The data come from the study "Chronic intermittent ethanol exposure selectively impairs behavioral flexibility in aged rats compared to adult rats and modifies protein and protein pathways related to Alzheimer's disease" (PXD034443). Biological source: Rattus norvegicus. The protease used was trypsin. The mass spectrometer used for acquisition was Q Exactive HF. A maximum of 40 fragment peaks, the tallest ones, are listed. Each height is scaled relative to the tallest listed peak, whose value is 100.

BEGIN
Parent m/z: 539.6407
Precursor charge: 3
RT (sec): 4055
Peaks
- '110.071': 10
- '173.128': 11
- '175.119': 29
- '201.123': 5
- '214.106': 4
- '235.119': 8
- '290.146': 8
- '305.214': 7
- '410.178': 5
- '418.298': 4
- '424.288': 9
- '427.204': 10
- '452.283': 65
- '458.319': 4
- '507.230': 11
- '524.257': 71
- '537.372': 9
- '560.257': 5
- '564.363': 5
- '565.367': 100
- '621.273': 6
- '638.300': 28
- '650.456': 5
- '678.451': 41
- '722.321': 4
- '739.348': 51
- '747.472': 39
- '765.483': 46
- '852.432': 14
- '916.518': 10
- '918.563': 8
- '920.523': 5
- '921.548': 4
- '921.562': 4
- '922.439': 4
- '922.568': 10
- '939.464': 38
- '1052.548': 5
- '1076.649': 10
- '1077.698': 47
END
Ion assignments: y1 at 175.119, y2 at 290.146, y3 at 427.204, y3(2+) at 214.106, y4 at 524.257, y5 at 638.300, y6 at 739.348, y7 at 852.432, y8 at 939.464, y9 at 1052.548, b1 at 452.283, b2 at 565.367, b3 at 678.451, b4 at 765.483, y3-17 at 410.178, y4-17 at 507.230, y5-17 at 621.273, y6-17 at 722.321, y8-17 at 922.439, b4-18 at 747.472, a1 at 424.288, a2 at 537.372, a3 at 650.456, int(IS-28) at 173.128, int(IS) at 201.123, int(PH) at 235.119, H immonium at 110.071, whole tag at 305.214
Candidates:
1. [TMTpro]-FLISLTNPHDR (99%)
Elemental formula: C67[13C]7H118N18[15N]2O20
Theoretical neutral mass: 1615.9007 Da
Cleavages seen: 10 of 10
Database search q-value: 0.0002
Organism: Rattus norvegicus
Residues whose order the peaks leave open: none